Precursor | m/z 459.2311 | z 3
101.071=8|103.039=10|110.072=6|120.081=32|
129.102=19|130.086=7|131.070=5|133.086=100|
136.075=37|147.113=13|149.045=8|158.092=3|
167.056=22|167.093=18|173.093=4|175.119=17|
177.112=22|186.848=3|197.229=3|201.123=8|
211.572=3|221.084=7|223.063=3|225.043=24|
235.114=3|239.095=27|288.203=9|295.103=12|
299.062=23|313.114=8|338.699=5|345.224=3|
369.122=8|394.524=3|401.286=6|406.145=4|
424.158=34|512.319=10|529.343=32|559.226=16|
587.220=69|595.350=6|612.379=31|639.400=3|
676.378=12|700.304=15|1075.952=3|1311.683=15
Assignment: [Carbamidomethyl]-HDNYLM[Oxidation]QLLR - 55% or HD[Carbamidomethyl]NYLM[Oxidation]QLLR - 10% or H[Carbamidomethyl]DNYLM[Oxidation]QLLR - 5%
Marked peaks, taking the likeliest candidate: 587.22 b4, 136.08 immonium Y, 424.16 b3, 529.34 y4, 612.38 y5-CH4SO, 167.09 a1, 175.12 y1, 559.23 a4, 700.30 b5, 676.38 y5, 512.32 y4-NH3, 288.20 y2, 101.07 immonium Q, 401.29 y3, 110.07 immonium H, 338.70 y5++, 406.15 b3-H2O, 158.09 y1-NH3

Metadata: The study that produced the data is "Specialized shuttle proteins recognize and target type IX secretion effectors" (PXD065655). The sample was obtained from Flavobacterium johnsoniae. Sample details: strain: CJ1827 (streptomycin-resistant derivative of ATCC 17061); material: cell lysate; medium: Casitone Yeast Extract (CYE); extract: anti-GFP co-immunoprecipitation after DSSO cross-linking. Peptides were produced with trypsin as the protease. Analysis was carried out on Q Exactive Plus. Processing: isotope clusters collapsed and converted to charge 1; other peaks left as measured.